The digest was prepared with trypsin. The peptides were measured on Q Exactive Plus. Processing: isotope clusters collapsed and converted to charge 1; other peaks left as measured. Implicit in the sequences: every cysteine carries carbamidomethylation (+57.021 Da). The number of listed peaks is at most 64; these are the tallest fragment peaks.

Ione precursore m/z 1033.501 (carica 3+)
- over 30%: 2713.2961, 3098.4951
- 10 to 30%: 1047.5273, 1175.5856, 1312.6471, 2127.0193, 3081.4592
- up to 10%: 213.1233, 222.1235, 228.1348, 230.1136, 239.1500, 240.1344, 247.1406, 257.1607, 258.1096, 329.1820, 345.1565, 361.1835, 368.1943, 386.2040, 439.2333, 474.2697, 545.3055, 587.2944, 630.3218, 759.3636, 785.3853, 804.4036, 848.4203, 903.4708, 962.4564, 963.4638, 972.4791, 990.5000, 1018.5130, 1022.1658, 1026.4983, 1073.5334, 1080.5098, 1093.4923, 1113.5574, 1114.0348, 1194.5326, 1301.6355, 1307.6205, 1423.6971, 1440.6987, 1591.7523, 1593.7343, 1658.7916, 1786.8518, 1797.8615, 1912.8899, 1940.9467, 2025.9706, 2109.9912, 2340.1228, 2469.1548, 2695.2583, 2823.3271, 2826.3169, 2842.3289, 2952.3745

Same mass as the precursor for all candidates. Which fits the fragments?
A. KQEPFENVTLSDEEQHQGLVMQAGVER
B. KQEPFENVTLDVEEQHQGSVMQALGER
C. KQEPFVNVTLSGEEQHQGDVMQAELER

Best fit: B

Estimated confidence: 0.99
Interpreted peaks: y3 at 361.1835 | y4 at 474.2697 | y5 at 545.3055 | y7 at 804.4036 | y8 at 903.4708 | y9 at 990.5000 | y10 at 1047.5273 | y11 at 1175.5856 | y12 at 1312.6471 | y13 at 1440.6987 | y14²⁺ at 785.3853 | y16 at 1797.8615 | y17 at 1912.8899 | y18 at 2025.9706 | y19 at 2127.0193 | y20²⁺ at 1113.5574 | y21 at 2340.1228 | y22 at 2469.1548 | y24 at 2713.2961 | y25 at 2842.3289 | b2 at 257.1607 | b3 at 386.2040 | b5 at 630.3218 | b6 at 759.3636 | b8 at 972.4791 | b9 at 1073.5334 | b11 at 1301.6355 | b14 at 1658.7916 | b15 at 1786.8518 | b16²⁺ at 962.4564 | b17²⁺ at 1026.4983 | y13-NH3 at 1423.6971 | y19-NH3 at 2109.9912 | y24-H2O at 2695.2583 | y26-H2O at 2952.3745 | b2-H2O at 239.1500 | b2-NH3 at 240.1344 | b3-H2O at 368.1943 | p at 3098.4951 | internal QE-CO at 230.1136 | internal QE at 258.1096